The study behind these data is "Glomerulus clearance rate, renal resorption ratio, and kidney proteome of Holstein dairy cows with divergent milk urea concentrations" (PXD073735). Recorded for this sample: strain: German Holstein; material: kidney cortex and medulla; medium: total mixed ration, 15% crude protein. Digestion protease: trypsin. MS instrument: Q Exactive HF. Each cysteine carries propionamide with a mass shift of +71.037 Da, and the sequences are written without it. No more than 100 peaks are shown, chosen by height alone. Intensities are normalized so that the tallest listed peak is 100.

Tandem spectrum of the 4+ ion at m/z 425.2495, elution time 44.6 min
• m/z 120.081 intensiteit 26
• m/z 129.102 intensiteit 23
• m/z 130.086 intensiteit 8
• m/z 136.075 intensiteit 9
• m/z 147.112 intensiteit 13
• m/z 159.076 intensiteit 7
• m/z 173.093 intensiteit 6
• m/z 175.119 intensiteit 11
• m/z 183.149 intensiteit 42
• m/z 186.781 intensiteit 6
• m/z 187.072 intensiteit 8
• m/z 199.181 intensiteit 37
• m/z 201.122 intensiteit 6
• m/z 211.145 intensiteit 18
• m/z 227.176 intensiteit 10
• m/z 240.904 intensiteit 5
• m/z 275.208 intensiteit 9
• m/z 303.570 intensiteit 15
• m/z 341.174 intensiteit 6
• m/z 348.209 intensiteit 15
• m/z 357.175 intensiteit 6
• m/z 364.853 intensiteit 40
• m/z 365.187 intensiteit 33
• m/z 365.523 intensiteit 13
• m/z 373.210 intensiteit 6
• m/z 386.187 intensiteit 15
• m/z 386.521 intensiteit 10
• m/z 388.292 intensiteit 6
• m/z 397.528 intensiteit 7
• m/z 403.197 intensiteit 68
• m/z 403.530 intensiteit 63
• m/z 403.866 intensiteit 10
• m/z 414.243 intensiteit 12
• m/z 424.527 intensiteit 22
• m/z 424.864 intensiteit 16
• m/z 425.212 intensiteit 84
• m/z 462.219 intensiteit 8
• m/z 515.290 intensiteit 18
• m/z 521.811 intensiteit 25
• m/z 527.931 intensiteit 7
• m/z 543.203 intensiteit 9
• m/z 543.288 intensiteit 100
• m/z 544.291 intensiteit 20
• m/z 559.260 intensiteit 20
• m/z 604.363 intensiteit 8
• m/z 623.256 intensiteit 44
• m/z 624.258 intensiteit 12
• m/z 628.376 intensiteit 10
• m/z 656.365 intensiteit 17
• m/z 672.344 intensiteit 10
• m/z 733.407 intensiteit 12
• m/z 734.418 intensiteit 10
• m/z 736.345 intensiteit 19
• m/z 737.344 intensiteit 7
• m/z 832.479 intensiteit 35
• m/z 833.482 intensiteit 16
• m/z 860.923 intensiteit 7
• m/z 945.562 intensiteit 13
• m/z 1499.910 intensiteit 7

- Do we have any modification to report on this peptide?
  No reportable modification.

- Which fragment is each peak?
  y1-H2O (129.10), y1-NH3 (130.09), y1 (147.11), y2 (275.21), y9(3+) (348.21), y3 (388.29), b4 (414.24), a5 (515.29), y9(2+) (521.81), b5 (543.29), b5 M+1 (544.29), y5 (604.36), a6 (628.38), b6 (656.37), y6 (733.41), y7 (832.48), y7 M+1 (833.48), y8 (945.56)

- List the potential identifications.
  RSLGEIPIVESEIKK
Certainty: secure, 99%
Other candidates: n/a

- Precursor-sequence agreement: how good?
  By calculation the m/z is 425.2504, which means an error of -2.0 ppm.